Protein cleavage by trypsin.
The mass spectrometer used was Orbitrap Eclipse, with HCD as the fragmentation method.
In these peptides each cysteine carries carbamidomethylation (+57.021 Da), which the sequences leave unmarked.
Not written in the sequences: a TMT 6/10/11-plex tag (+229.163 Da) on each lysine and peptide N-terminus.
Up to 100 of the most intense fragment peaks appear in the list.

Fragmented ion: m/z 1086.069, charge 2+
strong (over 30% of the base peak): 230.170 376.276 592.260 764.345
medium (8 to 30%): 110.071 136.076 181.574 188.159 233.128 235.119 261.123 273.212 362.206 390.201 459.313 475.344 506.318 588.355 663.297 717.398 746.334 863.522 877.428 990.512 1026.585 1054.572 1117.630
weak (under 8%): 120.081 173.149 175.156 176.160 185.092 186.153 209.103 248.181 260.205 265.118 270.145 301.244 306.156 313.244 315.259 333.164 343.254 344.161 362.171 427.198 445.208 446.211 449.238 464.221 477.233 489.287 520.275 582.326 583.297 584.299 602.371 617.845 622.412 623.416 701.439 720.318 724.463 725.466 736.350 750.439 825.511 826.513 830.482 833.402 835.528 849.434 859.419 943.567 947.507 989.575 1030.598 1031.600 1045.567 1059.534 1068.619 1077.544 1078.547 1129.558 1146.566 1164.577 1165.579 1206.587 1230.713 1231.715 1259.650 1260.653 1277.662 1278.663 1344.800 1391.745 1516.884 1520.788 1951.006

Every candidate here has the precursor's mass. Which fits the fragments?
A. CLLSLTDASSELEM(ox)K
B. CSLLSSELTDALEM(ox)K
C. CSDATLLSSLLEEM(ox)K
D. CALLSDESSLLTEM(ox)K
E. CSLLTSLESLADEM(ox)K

C, i.e. CSDATLLSSLLEEM(ox)K.

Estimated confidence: 99%
Marked peaks: tag ion at 230.170 | b3 at 592.260 | y1 at 376.276 | b5 at 764.345 | b6 at 877.428 | b4 at 663.297 | y2-CH4SO at 459.313 | b1 at 390.201 | b7 at 990.512 | a1 at 362.206 | y3-CH4SO at 588.355 | y4-CH4SO at 717.398 | y8-CH4SO at 1117.630 | b5-H2O at 746.334 | a6 at 849.434 | a5 at 736.350 | b9-H2O at 1146.566 | b8 iso1 at 1078.547 | y5-CH4SO at 830.482 | b6-H2O at 859.419 | b8 at 1077.544 | b2 at 477.233 | b10-H2O iso1 at 1260.653 | b9 iso1 at 1165.579 | a2 at 449.238 | y9-CH4SO iso1 at 1231.715 | y7-CH4SO iso1 at 1031.600 | b10 iso1 at 1278.663 | b9 at 1164.577 | y7-CH4SO at 1030.598 | y9-CH4SO at 1230.713 | b10-H2O at 1259.650 | b8-H2O at 1059.534 | b10 at 1277.662 | y6-CH4SO at 943.567